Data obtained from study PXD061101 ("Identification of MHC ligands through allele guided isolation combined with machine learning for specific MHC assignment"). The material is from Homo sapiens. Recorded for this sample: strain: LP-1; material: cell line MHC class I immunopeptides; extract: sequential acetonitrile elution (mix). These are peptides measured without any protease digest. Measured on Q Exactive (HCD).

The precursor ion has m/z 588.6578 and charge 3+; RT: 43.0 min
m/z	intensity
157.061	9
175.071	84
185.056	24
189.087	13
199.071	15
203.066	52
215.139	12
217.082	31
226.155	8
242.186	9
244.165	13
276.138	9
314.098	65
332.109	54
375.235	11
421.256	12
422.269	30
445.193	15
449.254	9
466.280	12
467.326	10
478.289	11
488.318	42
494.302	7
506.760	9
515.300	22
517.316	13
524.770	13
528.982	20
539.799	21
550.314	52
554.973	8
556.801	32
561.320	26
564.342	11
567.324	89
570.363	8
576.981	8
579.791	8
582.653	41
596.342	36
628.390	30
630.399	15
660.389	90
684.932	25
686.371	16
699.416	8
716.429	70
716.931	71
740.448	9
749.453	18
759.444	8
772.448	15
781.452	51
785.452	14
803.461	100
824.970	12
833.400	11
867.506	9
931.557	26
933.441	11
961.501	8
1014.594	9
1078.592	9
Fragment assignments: y3 at 375.24; y4 at 488.32; y6 at 716.43; y7 at 803.46; y8 at 931.56; y8 2+ at 466.28; y9 at 1078.59; y9 2+ at 539.80; y10 2+ at 596.34; y11 2+ at 660.39; y12 2+ at 716.93; y12 3+ at 478.29; y13 2+ at 781.45; y14 2+ at 824.97; y14 3+ at 550.31; b2 at 203.07; b3 at 332.11; b4 at 445.19; b6 at 686.37; b7 at 833.40; b8 at 961.50; b9 2+ at 524.77; y5-NH3 at 570.36; y7-H2O at 785.45; y9-CH4SO at 1014.59; y10-CH4SO 2+ at 564.34; y11-CH4SO 2+ at 628.39; y12-CH4SO 2+ at 684.93; y13-CH4SO 2+ at 749.45; y13-H2O 2+ at 772.45; b2-H2O at 185.06; b3-H2O at 314.10; a2 at 175.07; parent-CH4SO 3+ at 567.32; parent-H2O 3+ at 582.65; int SE-CO at 189.09; int SE-H2O at 199.07; int SE at 217.08; int IK at 242.19; int M(+15.99)K at 276.14; int KIM(+15.99)K at 517.32
First choice: DSEIKIM(+15.99)KSEVLRVT (high, 99%)
Modifications: oxidation on M7 | Formula: C75H134N20O26S | Intensity explained: 81% | Bonds covered: 11 of 14 | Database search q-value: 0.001 | From protein: 26S proteasome regulatory subunit 6A (PSMC3, P17980)